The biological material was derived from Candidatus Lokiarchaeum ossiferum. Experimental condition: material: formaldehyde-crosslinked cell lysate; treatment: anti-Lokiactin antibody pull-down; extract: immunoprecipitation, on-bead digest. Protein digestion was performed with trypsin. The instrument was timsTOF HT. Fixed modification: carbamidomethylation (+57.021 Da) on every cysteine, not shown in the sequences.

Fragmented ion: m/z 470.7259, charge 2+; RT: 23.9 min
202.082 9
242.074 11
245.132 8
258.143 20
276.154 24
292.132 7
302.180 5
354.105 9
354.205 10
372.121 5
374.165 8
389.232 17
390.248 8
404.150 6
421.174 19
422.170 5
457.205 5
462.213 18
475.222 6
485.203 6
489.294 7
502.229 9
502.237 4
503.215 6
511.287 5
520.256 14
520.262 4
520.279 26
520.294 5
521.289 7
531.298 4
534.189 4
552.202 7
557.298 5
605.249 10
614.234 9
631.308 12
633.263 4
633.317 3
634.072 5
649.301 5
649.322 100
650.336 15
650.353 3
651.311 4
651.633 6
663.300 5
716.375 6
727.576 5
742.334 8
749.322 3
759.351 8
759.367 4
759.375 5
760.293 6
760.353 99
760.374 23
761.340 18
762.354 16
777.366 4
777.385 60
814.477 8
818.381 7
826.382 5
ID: YQEMLEK
Confidence: very strong
Could also be: none
Modified residues: none
Chemical formula: C41H65N9O14S
Calculated mass: 939.4372 Da
Precursor mass error: +0.1 ppm
Cleavages seen: 5 of 6
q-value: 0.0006
Taxon: Candidatus Lokiarchaeum
Neutral mass: 939.437 Da
Stretches of unproven order: E6-K7
What each peak is:
245.132,int ML
258.143,y2-H2O
276.154,y2
292.132,b2
389.232,y3
404.150,b3-NH3
421.174,b3
462.213,p-NH3^2+
502.229,int QEML
503.215,int EMLE
520.279,y4
552.202,b4
631.308,y5-H2O
649.322,y5
759.367,y6-H2O
760.353,y6-NH3
777.385,y6